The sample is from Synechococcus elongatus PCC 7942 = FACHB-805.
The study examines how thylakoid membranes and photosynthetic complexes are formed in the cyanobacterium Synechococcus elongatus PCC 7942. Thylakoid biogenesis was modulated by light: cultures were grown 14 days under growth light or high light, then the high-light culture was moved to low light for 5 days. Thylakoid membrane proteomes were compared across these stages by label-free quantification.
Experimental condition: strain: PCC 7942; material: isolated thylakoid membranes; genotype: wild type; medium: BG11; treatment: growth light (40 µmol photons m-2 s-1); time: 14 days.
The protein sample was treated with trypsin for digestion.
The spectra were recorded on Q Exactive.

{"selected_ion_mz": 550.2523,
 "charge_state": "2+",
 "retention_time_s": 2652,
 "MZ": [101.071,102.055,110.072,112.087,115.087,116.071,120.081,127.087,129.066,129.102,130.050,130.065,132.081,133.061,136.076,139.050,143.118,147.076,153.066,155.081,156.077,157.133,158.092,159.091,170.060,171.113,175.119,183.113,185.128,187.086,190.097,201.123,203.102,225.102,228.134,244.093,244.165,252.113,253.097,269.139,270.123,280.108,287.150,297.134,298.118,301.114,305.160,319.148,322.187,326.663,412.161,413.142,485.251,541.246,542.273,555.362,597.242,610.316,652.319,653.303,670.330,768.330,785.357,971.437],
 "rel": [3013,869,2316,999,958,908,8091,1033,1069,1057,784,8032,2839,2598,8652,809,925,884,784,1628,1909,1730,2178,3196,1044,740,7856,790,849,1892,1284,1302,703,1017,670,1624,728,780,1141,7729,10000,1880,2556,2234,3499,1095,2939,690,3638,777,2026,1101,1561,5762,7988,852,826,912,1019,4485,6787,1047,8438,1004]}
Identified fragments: 101.071 = a1+, 112.087 = immonium R-NH3, 120.081 = immonium F, 136.076 = immonium Y, 158.092 = y1-NH3+, 159.091 = immonium W, 175.119 = y1+, 244.093 = int. DQ, 287.150 = a2+, 297.134 = b2-H2O+, 298.118 = b2-NH3+, 301.114 = int. DQG, 305.160 = y2-NH3+, 322.187 = y2+, 412.161 = b3-H2O+, 413.142 = b3-NH3+, 485.251 = y3+, 541.246 = prec-H2O++, 542.273 = y4+, 597.242 = b5-H2O+, 653.303 = y5-NH3+, 670.330 = y5+, 768.330 = y6-NH3+, 785.357 = y6+, 971.437 = y7+
Suggested sequence: QWDQGYFR
Posterior probability: 0.99
Calculated monoisotopic mass: 1098.4883 Da
Precursor error: +1.6 ppm
Share of listed intensity explained: 58%
Backbone bonds with an ion: 7 of 7
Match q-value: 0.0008
Organism: Synechococcus elongatus
Stretches of unproven order: none